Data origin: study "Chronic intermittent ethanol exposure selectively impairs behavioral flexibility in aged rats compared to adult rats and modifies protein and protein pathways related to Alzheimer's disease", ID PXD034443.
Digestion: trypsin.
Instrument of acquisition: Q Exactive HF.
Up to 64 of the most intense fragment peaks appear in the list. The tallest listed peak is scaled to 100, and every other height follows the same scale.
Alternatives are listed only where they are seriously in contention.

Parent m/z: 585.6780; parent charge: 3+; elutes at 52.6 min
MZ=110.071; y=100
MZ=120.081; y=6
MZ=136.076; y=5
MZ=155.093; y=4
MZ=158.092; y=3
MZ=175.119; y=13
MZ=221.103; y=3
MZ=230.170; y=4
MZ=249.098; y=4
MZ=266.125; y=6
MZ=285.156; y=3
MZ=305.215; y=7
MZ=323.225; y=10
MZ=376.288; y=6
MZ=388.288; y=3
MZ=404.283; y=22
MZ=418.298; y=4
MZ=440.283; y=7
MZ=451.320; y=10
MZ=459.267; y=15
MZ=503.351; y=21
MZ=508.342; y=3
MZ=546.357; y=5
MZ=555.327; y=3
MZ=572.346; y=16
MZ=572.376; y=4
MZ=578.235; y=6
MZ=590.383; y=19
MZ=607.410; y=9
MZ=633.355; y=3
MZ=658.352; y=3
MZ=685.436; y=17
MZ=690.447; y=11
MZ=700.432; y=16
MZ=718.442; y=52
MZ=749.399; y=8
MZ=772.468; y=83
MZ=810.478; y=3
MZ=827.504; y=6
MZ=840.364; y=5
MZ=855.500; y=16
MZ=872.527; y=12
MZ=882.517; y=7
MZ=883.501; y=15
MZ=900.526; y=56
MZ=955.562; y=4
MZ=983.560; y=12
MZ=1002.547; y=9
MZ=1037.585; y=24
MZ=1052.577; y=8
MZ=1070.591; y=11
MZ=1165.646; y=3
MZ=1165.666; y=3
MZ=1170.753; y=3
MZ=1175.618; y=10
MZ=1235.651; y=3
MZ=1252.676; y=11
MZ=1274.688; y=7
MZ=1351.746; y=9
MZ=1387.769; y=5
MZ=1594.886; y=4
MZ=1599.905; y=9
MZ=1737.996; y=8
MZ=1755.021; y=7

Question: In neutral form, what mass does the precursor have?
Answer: 1754.012 Da, from (m/z − 1.00728) × 3.

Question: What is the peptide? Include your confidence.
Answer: {"(tmtpro)-VVSQHQSLLGNIR": 0.99}

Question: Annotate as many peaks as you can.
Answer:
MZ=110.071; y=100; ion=imm(H)
MZ=120.081; y=6; ion=?
MZ=136.076; y=5; ion=?
MZ=155.093; y=4; ion=?
MZ=158.092; y=3; ion=y1-NH3
MZ=175.119; y=13; ion=y1
MZ=221.103; y=3; ion=?
MZ=230.170; y=4; ion=?
MZ=249.098; y=4; ion=?
MZ=266.125; y=6; ion=internal QH
MZ=285.156; y=3; ion=internal LGN
MZ=305.215; y=7; ion=intact tag
MZ=323.225; y=10; ion=?
MZ=376.288; y=6; ion=a1
MZ=388.288; y=3; ion=?
MZ=404.283; y=22; ion=b1
MZ=418.298; y=4; ion=?
MZ=440.283; y=7; ion=?
MZ=451.320; y=10; ion=?
MZ=459.267; y=15; ion=y4
MZ=503.351; y=21; ion=b2
MZ=508.342; y=3; ion=?
MZ=546.357; y=5; ion=?
MZ=555.327; y=3; ion=y5-NH3
MZ=572.346; y=16; ion=y5
MZ=572.376; y=4; ion=b3-H2O
MZ=578.235; y=6; ion=?
MZ=590.383; y=19; ion=b3
MZ=607.410; y=9; ion=?
MZ=633.355; y=3; ion=?
MZ=658.352; y=3; ion=?
MZ=685.436; y=17; ion=y6
MZ=690.447; y=11; ion=a4
MZ=700.432; y=16; ion=b4-H2O
MZ=718.442; y=52; ion=b4
MZ=749.399; y=8; ion=?
MZ=772.468; y=83; ion=y7
MZ=810.478; y=3; ion=?
MZ=827.504; y=6; ion=a5
MZ=840.364; y=5; ion=?
MZ=855.500; y=16; ion=b5
MZ=872.527; y=12; ion=?
MZ=882.517; y=7; ion=y8-H2O
MZ=883.501; y=15; ion=y8-NH3
MZ=900.526; y=56; ion=y8
MZ=955.562; y=4; ion=a6
MZ=983.560; y=12; ion=b6
MZ=1002.547; y=9; ion=?
MZ=1037.585; y=24; ion=y9
MZ=1052.577; y=8; ion=b7-H2O
MZ=1070.591; y=11; ion=b7
MZ=1165.646; y=3; ion=y10
MZ=1165.666; y=3; ion=b8-H2O
MZ=1170.753; y=3; ion=?
MZ=1175.618; y=10; ion=?
MZ=1235.651; y=3; ion=y11-NH3
MZ=1252.676; y=11; ion=y11
MZ=1274.688; y=7; ion=?
MZ=1351.746; y=9; ion=y12
MZ=1387.769; y=5; ion=?
MZ=1594.886; y=4; ion=?
MZ=1599.905; y=9; ion=?
MZ=1737.996; y=8; ion=?
MZ=1755.021; y=7; ion=precursor

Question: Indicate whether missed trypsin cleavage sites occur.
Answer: No.

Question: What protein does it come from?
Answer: ATP synthase F(1) complex subunit alpha, mitochondrial (Atp5f1a, P15999), residues 515 to 527 (not unique: other genes encoding it, 1).

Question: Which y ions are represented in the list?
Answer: y1, y4, y5, y6, y7, y8, y9, y10, y11 and y12.

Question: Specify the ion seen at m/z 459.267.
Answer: m/z 459.267 represents y4, namely the last 4 residues (GNIR), charge 1+.